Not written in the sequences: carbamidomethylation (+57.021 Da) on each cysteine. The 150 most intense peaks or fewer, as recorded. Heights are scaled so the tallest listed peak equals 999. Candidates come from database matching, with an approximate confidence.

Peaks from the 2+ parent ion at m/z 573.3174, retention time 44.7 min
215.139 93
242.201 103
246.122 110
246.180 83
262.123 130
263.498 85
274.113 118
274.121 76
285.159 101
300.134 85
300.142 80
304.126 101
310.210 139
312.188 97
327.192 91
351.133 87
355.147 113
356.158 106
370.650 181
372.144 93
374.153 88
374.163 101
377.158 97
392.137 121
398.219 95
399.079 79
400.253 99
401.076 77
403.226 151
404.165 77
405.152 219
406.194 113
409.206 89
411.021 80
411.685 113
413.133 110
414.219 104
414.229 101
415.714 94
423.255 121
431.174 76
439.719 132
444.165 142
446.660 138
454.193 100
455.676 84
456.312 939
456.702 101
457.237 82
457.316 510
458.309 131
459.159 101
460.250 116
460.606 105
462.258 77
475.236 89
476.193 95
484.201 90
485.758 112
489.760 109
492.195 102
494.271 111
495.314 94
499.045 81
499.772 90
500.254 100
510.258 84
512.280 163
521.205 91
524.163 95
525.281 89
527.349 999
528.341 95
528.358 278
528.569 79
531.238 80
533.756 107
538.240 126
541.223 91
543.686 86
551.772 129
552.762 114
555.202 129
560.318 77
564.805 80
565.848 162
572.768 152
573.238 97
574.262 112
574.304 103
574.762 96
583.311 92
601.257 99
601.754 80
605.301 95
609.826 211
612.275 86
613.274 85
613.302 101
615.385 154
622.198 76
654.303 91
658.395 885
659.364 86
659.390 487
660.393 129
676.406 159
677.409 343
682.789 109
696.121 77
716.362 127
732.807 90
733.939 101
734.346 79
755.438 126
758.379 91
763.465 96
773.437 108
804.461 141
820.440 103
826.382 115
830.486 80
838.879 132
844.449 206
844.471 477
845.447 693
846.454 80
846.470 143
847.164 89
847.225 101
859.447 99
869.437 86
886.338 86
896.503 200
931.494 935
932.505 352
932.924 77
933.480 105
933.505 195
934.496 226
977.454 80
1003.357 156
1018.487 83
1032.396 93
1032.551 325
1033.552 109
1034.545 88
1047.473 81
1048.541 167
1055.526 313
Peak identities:
246.18 → y2 +VK
456.31 → y4 +PI
527.35 → y5 +A
658.40 → y6 +M
844.47 → y7 +W
931.49 → y8 +S
1032.55 → y9 +T
215.14 → b2 +IT
414.23 → y7-NH3++
564.81 → prec-NH3++
300.13 → int(MAP)
310.21 → int(PIV)
476.19 → int(SWMA)
457.32 → y4 iso1
932.51 → y8 iso1
933.51 → y8 iso2
1033.55 → y9 iso1
Top hit: ITSWMAPIVK (high)
Calculated monoisotopic mass: 1144.6315 Da
Error: -9.8 ppm
Explained intensity: 29%
Bonds covered: 7 of 9

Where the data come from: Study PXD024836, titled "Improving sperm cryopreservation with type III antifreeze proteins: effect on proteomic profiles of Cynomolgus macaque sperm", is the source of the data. Protein cleavage by trypsin. Measurements were performed with timsTOF Pro as the instrument.